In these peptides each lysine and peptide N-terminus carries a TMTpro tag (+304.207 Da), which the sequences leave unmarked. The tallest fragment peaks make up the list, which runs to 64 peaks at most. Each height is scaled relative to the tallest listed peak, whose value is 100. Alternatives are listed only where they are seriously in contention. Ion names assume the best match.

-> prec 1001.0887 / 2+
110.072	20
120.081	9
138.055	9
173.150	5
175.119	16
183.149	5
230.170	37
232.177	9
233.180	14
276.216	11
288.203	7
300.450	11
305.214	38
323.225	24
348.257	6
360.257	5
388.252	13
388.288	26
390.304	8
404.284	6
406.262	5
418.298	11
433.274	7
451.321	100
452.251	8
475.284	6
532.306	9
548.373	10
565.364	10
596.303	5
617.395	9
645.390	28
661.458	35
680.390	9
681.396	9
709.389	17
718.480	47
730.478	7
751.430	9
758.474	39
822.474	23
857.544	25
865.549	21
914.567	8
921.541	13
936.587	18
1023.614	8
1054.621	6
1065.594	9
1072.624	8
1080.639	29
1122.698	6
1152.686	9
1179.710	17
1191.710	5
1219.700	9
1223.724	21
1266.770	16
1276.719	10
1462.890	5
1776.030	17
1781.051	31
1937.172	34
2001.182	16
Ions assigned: 451.321: y1, 661.458: y3, 718.480: y4, 865.549: y5, 936.587: y6, 1023.614: y7, 1080.639: y8, 1179.710: y9, 1462.890: y12, 452.251: b1, 596.303: b3, 709.389: b4, 822.474: b5, 921.541: b6, 1065.594: b8, 532.306: y8-NH3^2, 475.284: b2-CH4SO, 645.390: b4-CH4SO, 758.474: b5-CH4SO, 857.544: b6-CH4SO, 914.567: b7-CH4SO, 1219.700: b10-CH4SO, 1276.719: b11-CH4SO, 681.396: a4, 2001.182: precursor, 120.081: F immonium, 305.214: whole tag
Ranking: {"M[Oxidation]SGLIVGSAFGPIK": "99%"}
Chemical formula: C79[13C]14H155N17[15N]4O24S; Theoretical neutral mass: 2000.1626 Da; Precursor mass error: +0.1 ppm; Explained intensity: 55%; Backbone bonds with an ion: 12 of 13; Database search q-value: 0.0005; Source protein: General transcription factor 3C polypeptide 4 (GTF3C4, Q9UKN8); Residues: 328-341; Measured neutral mass: 2000.163 Da

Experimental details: The analysed material came from Homo sapiens. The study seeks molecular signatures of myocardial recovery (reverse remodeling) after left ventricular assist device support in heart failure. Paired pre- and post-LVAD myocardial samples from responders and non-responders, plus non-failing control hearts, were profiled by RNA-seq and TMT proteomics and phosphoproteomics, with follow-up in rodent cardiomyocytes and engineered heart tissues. For digestion, trypsin was used. The measurements were made on Q Exactive HF-X. Fragment peaks have been charge-reduced to 1+ wherever their charge could be determined.